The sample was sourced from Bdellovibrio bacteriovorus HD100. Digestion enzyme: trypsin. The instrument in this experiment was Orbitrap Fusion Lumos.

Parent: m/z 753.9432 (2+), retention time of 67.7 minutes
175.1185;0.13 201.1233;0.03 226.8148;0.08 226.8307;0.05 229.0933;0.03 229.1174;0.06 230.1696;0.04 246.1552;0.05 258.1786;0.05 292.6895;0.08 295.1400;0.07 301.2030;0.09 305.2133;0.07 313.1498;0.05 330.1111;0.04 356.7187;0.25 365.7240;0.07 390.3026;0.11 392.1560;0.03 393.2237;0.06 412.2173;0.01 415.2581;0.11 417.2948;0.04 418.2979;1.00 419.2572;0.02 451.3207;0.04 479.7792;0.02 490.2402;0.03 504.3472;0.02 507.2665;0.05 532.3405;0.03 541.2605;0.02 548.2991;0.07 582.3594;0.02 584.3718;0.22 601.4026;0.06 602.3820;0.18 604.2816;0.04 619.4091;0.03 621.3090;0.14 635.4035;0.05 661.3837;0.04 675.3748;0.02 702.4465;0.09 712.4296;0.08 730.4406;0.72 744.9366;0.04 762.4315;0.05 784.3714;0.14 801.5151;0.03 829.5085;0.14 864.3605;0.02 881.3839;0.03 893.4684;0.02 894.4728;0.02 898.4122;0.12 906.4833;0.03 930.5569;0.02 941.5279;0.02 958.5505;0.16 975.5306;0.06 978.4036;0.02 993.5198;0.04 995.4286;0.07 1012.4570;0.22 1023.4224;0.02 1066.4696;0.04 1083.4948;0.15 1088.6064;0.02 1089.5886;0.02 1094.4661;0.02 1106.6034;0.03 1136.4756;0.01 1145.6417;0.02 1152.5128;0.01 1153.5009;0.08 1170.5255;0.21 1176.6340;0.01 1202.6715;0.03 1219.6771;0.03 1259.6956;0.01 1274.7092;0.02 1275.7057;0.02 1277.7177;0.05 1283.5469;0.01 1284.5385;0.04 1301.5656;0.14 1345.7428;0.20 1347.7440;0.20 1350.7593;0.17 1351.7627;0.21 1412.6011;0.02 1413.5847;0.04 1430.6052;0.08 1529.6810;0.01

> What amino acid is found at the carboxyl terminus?
Arginine (R)

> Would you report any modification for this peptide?
Yes. Mods: a TMTpro tag on the N-terminus.

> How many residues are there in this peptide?
A total of 12 residues.

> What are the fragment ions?
- 175.1185: y1 +R
- 601.4026: y5
- 730.4406: y6 +E
- 365.7240: y6^2+
- 975.5306: y9 +STG
- 1145.6417: y11 +GI
- 419.2572: b2 +[+304.2071]-GG
- 532.3405: b3 +I
- 906.4833: b7
- 993.5198: b8 +S
- 1106.6034: b9 +I
- 1219.6771: b10 +L
- 584.3718: y5-NH3
- 712.4296: y6-H2O
- 356.7187: y6-H2O^2+
- 1088.6064: b9-H2O
- 504.3472: a3
- 744.9366: prec-H2O^2+
- 305.2133: whole tag

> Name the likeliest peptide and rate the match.
1) [+304.2071]-GGISTGESILLR: firm
Looks chimeric with: [+304.2071]-LPSQVEMSANNYNNFAR, 3+, precursor 753.71. Ions: y2 246.1552, y3 393.2237, y4 507.2665, b3 602.3820, y5 621.3090, y6 784.3714, b5 829.5085, y7 898.4122, b6 958.5505, y8 1012.4570, y9 1083.4948, b7 1089.5886, y10 1170.5255, y11 1301.5656, y12 1430.6052, y13 1529.6810